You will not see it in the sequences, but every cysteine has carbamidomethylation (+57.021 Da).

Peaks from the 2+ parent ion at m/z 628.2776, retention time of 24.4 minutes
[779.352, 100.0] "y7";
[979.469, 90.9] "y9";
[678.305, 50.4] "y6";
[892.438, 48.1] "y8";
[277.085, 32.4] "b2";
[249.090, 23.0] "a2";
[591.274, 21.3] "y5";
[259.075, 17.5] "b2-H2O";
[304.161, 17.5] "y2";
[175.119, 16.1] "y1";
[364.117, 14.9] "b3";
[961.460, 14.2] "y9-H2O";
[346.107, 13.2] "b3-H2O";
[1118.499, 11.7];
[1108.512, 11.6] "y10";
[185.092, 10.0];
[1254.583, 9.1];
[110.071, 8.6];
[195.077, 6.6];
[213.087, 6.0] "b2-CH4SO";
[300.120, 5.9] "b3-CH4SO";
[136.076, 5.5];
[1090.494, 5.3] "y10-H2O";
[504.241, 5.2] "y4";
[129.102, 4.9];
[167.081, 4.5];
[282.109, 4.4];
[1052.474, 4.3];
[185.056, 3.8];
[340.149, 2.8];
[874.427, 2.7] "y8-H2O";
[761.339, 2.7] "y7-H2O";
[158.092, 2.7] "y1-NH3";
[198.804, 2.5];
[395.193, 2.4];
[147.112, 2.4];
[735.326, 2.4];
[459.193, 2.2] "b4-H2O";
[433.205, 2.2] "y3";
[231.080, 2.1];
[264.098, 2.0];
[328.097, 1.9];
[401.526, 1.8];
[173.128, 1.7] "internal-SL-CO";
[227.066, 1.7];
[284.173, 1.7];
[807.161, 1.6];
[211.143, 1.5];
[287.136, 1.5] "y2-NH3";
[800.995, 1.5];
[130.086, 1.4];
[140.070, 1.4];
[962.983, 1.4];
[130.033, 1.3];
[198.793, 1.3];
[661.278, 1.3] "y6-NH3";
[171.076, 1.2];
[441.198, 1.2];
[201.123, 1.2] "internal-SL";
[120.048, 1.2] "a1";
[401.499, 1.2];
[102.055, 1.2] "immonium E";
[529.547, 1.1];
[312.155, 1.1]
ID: M(+15.99)ESLTSSAEER (high)
Mods: oxidation on M1
Formula: C48H82N14O23S
Share of listed intensity explained: 82%
Cleavages seen: 10 of 10
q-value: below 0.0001
Protein's organism: Schistosoma mansoni
Measured neutral mass: 1254.541 Da
Residues the ladder does not order: none

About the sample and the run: The sample comes from Schistosoma mansoni. The sample: material: esophageal fragment; time: adult, 45 days after mouse infection. Digestion protease: trypsin.